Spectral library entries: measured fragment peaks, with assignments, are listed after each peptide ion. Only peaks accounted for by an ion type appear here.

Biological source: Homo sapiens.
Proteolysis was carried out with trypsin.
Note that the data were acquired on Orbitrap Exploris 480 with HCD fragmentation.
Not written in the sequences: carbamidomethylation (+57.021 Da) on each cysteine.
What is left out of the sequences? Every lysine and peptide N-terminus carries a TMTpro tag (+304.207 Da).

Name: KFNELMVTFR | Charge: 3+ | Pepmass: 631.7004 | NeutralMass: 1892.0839
#m/z (Th),INTENSITY,Ion
120.0808,814,F immonium
158.0923,248,y1-NH3
175.1188,999,y1
305.1605,197,y2-NH3
305.2143,446,intact tag
564.3389,531,b4(2+)
612.3727,215,b5-NH3(2+)
620.8798,660,b5(2+)
653.3443,199,y5
686.4015,284,b6(2+)
766.4283,410,y6
895.4708,177,y7
1009.5137,201,y8
1156.5814,369,y9
Confidence: 99%

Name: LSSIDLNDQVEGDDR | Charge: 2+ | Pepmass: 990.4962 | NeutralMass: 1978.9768
#m/z (Th),INTENSITY,Ion
112.0869,62,R-NH3 immonium
158.0923,75,y1-NH3
175.1188,752,y1
273.1193,94,y2-NH3
290.1457,999,y2
305.2143,229,intact tag
343.1609,53,internal DLN
390.3033,214,a1
418.2982,349,b1
462.1941,337,y4
505.3304,152,b2
574.3511,58,b3-H2O
591.2366,77,y5
592.3622,153,b3
677.4517,54,a4
690.3047,60,y6
705.4465,95,b4
800.3531,140,y7-H2O
801.3373,175,y7-NH3
818.3634,678,y7
820.4731,390,b5
933.3916,63,y8
933.5569,80,b6
1030.4067,49,y9-NH3
1047.4351,67,y9
1160.5176,603,y10
1162.6266,127,b8
1275.5454,108,y11
1475.6610,65,y13
1562.6929,165,y14
Confidence: 99%

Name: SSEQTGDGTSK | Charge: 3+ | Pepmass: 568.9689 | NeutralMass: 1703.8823
#m/z (Th),INTENSITY,Ion
159.0765,196,internal TG
173.0557,130,internal GD
274.1036,139,internal TGD
305.2144,221,intact tag
339.7089,104,y4-H2O(2+)
392.2466,378,b1
451.3201,672,y1
461.2682,224,b2-H2O
479.2786,411,b2
538.3523,999,y2
580.3262,246,a3
590.3110,88,b3-H2O
608.3213,994,b3
639.4004,136,y3
678.4102,104,y4-H2O
696.4216,228,y4
708.3850,142,a4
736.3800,487,b4
811.4476,74,y5
868.4690,78,y6
Confidence: 99%

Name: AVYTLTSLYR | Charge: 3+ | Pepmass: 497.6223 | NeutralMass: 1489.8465
#m/z (Th),INTENSITY,Ion
136.0755,999,Y immonium
158.0922,74,y1-NH3
175.1186,272,y1
187.1438,131,internal TL-CO
215.1387,47,internal TL
305.2139,96,intact tag
321.1552,175,y2-NH3
338.1818,89,y2
348.2560,85,a1
376.2509,591,b1
447.3242,98,a2
451.2656,86,y3
475.3191,776,b2
538.2975,292,y4
610.3870,74,a3
638.3823,309,b3
639.3452,485,y5
721.4194,176,b4-H2O
734.4193,52,y6-H2O
739.4299,142,b4
752.4291,145,y6
853.4757,78,y7
Confidence: 99%